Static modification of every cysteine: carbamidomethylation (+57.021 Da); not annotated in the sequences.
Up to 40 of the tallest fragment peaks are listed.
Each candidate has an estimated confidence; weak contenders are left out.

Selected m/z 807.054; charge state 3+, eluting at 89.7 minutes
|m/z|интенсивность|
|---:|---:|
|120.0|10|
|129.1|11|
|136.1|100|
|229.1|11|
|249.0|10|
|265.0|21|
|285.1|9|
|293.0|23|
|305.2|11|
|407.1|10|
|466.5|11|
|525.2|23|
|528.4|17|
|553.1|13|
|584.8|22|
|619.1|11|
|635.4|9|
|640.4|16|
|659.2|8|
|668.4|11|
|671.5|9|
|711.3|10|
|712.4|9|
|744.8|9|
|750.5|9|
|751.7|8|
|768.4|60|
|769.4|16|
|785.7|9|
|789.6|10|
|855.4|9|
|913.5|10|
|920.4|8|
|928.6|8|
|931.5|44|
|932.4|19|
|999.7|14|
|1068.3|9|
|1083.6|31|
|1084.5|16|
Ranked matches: {"LDAVVHLGDYIYEYGADGYGTK": 0.90}
PTMs: none
Molecular formula: C111H159N25O36
Explained intensity: 66%
Backbone bonds with an ion: 10 of 21
Protein: Alkaline phosphatase D family protein (N4G62_11115, A0ABU5LRN7)
Protein positions: 165-186
Precursor neutral mass: 2418.140 Da
Stretches of unproven order: L1-D2, A3-H6, L7-D9, I11-E13, G18-Y19, G20-K22
Annotated peaks:
ion	m/z
y1-H2O+	129.1
Imm-Y	136.1
b2+	229.1
y3+	305.2
y9++	466.5
y5+	525.2
b6+	635.4
y6+	640.4
b12-H2O++	671.5
y7+	711.3
b13++	744.8
y13++	750.5
y8+	768.4
y8+ isotope	769.4
b15++	855.4
y9-H2O+	913.5
b9+	920.4
y9+	931.5
y9+ isotope	932.4
b10+	1083.6
b10+ isotope	1084.5

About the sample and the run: Species in the dataset: Rhizobium sp. Leaf68 and Sphingomonas sp. Leaf257. The proteins underwent trypsin digestion. Mass spectrometer Orbitrap Fusion, fragmentation HCD. The fragment scans are low resolution (about ±0.5 m/z).